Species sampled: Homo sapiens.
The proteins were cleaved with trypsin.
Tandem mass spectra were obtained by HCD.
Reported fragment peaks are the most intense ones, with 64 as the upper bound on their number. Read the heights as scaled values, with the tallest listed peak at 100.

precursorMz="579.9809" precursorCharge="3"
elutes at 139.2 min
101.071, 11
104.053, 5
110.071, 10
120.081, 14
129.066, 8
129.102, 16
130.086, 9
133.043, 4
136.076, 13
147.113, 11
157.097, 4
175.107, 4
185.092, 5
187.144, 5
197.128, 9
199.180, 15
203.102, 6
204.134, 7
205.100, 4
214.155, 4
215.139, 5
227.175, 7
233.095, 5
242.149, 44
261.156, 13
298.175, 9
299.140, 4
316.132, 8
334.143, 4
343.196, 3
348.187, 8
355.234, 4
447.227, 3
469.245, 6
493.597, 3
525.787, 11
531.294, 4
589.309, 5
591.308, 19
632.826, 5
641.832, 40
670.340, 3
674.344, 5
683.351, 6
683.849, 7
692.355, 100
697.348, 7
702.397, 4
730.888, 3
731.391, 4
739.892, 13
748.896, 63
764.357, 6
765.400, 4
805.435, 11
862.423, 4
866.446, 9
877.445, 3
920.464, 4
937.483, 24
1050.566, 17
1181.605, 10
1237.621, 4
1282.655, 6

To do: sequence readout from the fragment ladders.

The precursor, m/z 579.9809 with charge state 3+, has neutral mass 1736.921 Da.

Series: y; read from: C-terminus; start: water plus a proton (19.018):
y1 147.113: +128.095 = K
y2 204.134: +57.021 = G
y3 261.156: +57.022 = G
y4 348.187: +87.031 = S
y? 765.400: +417.213 = an unresolved gap
y? 866.446: +101.046 = T
y? 937.483: +71.037 = A
y? 1050.566: +113.083 = L/I
y? 1181.605: +131.039 = M
y? 1282.655: +101.050 = T
Remainder from the last y ion to MH+: 455.27 = an unresolved gap

b ions, from the N-terminus, starting at a proton (1.007):
b? 129.066: +128.059 = a gap (could be Q, or A + G, in either order)
b? 242.149: +113.083 = L/I
b? 355.234: +113.085 = L/I

From b 355.234, y 1282.655 and the neutral mass: 101.05 = T

From these steps alone: [128.059 Da]LLTTMLAT[417.213 Da]SGGK. Mass does not tell L from I, so L stands for either.

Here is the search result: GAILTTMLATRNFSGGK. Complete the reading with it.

Gap 128.059 -> GA (128.059)
Gap 417.213 -> RNF (417.212)
The whole peptide comes to 1736.924 Da, against 1736.921 measured.

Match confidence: 99%
Fragment assignments: {"a2": 101.071, "imm(M)": 104.053, "imm(F)": 120.081, "b2": 129.066, "y1-H2O": 129.102, "y1-NH3": 130.086, "y1": 147.113, "int. TT-CO": 175.107, "int. TT-H2O": 185.092, "int. LT-CO": 187.144, "int. LT-H2O": 197.128, "int. IL-CO": 199.180, "int. TT": 203.102, "y2": 204.134, "int. TM-CO": 205.100, "a3": 214.155, "int. LT": 215.139, "int. IL": 227.175, "int. TM": 233.095, "b3": 242.149, "y3": 261.156, "int. TTM-H2O": 316.132, "int. TTM": 334.143, "y4": 348.187, "b4": 355.234, "int. LTTM": 447.227, "y9++": 469.245, "y10++": 525.787, "y11++": 591.308, "y12-H2O++": 632.826, "y12++": 641.832, "y13-H2O++": 683.351, "y13-H2O++ iso1": 683.849, "y13++": 692.355, "b14-NH3++": 730.888, "b14-NH3++ iso1": 731.391, "y14-H2O++": 739.892, "y14++": 748.896, "y7": 765.400, "y15++": 805.435, "y8": 866.446, "y9-NH3": 920.464, "y9": 937.483, "y10": 1050.566, "y11": 1181.605, "y12": 1282.655}